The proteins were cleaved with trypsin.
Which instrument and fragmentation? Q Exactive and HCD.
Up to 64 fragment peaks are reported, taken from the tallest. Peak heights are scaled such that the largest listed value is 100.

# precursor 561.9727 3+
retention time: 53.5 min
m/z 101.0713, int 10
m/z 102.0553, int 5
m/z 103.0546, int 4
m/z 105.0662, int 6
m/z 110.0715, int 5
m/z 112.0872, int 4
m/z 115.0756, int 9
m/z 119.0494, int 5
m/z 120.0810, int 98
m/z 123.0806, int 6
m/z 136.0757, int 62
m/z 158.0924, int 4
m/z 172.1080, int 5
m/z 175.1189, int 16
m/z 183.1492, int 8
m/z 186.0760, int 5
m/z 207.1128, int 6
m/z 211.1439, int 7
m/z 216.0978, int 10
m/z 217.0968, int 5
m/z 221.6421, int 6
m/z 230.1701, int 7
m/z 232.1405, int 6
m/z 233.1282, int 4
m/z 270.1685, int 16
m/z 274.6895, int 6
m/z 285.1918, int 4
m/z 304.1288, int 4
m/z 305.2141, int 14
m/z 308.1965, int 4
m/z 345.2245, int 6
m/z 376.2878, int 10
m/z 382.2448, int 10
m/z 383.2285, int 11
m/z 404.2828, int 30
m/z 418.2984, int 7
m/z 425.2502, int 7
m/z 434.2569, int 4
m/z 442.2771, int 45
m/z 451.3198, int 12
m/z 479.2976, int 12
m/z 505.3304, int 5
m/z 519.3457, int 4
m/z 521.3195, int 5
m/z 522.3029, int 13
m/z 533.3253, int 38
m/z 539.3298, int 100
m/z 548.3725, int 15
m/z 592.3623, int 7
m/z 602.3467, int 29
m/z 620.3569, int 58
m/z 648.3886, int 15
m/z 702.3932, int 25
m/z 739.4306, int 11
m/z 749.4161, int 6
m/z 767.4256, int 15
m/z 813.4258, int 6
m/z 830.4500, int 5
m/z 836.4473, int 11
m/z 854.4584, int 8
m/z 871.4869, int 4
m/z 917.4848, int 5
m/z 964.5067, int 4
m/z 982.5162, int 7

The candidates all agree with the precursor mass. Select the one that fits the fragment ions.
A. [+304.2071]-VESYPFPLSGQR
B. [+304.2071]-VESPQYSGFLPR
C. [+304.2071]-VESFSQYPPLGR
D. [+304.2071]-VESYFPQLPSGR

Candidate C.

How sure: 99%
Explained peaks: 175.1189 = y1; 232.1405 = y2; 345.2245 = y3; 442.2771 = y4; 221.6421 = y4²⁺; 539.3298 = y5; 270.1685 = y5²⁺; 702.3932 = y6; 830.4500 = y7; 917.4848 = y8; 404.2828 = b1; 533.3253 = b2; 620.3569 = b3; 767.4256 = b4; 854.4584 = b5; 982.5162 = b6; 158.0924 = y1-NH3; 425.2502 = y4-NH3; 522.3029 = y5-NH3; 813.4258 = y7-NH3; 602.3467 = b3-H2O; 749.4161 = b4-H2O; 836.4473 = b5-H2O; 964.5067 = b6-H2O; 376.2878 = a1; 505.3304 = a2; 592.3623 = a3; 739.4306 = a4; 183.1492 = internal PL-CO; 211.1439 = internal PL; 216.0978 = internal SQ; 308.1965 = internal PPL; 101.0713 = Imm-Q; 102.0553 = Imm-E; 112.0872 = Imm-R-NH3; 120.0810 = Imm-F; 136.0757 = Imm-Y; 305.2141 = intact tag